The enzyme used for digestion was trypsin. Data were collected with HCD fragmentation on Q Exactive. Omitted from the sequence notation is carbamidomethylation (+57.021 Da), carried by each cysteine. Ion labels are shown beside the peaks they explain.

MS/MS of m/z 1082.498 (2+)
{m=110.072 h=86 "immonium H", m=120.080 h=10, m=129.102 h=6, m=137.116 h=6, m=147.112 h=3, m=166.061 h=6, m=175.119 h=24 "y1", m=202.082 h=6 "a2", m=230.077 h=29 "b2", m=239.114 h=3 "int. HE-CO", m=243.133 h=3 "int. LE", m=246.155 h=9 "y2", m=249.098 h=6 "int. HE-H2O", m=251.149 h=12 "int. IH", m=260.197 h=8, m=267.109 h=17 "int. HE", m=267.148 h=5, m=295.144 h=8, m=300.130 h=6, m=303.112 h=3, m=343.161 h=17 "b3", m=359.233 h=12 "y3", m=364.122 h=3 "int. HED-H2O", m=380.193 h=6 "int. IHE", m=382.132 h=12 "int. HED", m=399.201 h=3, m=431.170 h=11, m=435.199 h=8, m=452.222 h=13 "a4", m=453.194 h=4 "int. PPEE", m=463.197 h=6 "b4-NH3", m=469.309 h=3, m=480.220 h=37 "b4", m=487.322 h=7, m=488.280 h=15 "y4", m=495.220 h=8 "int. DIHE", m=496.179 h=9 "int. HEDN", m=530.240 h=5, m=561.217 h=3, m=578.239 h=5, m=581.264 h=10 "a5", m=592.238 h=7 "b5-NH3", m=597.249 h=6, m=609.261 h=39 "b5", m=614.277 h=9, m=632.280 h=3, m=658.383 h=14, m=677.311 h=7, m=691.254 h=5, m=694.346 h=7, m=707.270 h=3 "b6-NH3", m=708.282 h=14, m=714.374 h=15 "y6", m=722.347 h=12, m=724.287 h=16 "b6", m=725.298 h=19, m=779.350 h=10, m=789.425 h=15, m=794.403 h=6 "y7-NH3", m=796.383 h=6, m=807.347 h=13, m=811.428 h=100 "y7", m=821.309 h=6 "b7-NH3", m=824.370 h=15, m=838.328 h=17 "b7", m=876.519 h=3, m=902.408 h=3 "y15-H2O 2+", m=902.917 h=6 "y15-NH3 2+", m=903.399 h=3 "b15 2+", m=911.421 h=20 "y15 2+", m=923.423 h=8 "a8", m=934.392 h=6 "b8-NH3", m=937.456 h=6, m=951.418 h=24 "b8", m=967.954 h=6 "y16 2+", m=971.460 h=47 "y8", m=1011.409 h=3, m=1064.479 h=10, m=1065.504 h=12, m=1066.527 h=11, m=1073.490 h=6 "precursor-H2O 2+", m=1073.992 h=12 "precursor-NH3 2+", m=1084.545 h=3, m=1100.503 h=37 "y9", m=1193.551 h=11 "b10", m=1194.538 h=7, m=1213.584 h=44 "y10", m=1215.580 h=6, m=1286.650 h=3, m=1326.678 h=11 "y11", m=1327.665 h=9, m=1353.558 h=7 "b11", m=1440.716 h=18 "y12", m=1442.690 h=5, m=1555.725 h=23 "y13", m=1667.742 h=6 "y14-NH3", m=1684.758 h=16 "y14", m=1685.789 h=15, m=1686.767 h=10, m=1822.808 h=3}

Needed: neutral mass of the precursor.
2162.981 Da; that is (m/z − 1.00728) times 2.

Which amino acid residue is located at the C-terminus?
R, that is, arginine.

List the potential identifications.
NDIHEDNLLECPPEELAR
P(correct): 99%
Next best: none